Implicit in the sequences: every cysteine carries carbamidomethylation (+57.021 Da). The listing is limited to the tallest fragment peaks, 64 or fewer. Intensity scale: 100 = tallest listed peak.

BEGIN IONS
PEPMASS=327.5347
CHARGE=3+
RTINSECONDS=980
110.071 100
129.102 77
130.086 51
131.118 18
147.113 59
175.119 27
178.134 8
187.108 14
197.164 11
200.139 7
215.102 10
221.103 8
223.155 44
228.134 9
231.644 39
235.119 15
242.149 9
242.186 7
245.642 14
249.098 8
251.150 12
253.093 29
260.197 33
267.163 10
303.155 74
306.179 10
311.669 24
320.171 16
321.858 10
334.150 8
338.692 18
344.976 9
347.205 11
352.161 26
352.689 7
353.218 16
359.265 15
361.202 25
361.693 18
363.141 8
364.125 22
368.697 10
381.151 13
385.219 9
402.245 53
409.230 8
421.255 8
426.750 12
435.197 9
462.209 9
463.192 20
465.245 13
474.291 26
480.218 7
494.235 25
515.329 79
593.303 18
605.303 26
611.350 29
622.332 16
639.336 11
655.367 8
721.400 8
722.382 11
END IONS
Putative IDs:
1) KLQHDVLK - 0.99
Molecular formula: C44H77N13O12; Monoisotopic mass: 979.5815 Da; Error: +0.8 ppm; Matched intensity: 60%; Protein: Calcium uptake protein 1, mitochondrial (MICU1, Q9BPX6); Residues: 302-309; Order not fixed by the main ion series: none
Fragment ions:
147.113 → y1 +K
260.197 → y2 +L
359.265 → y3 +V
474.291 → y4 +D
611.350 → y5 +H
306.179 → y5²⁺
426.750 → y7²⁺ +LQ
242.186 → b2 +KL
622.332 → b5 +QHD
311.669 → b5²⁺
721.400 → b6 +V
361.202 → b6²⁺
129.102 → y1-H2O
130.086 → y1-NH3
722.382 → y6-NH3
361.693 → y6-NH3²⁺
353.218 → b3-NH3
245.642 → b4-NH3²⁺
605.303 → b5-NH3
303.155 → b5-NH3²⁺
352.689 → b6-NH3²⁺
409.230 → b7-NH3²⁺
321.858 → precursor-NH3³⁺
187.108 → int. DV-CO
215.102 → int. DV
242.149 → int. LQ
253.093 → int. HD
352.161 → int. HDV
381.151 → int. QHD
465.245 → int. HDVL
480.218 → int. QHDV
494.235 → int. LQHD
110.071 → imm H

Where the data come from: The biological material was derived from Homo sapiens. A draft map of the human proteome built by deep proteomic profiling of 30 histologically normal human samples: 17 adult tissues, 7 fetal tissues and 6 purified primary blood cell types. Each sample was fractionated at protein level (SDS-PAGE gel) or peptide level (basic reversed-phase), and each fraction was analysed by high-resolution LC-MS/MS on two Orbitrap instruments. The peptides result from digestion with trypsin. Fragmentation = HCD.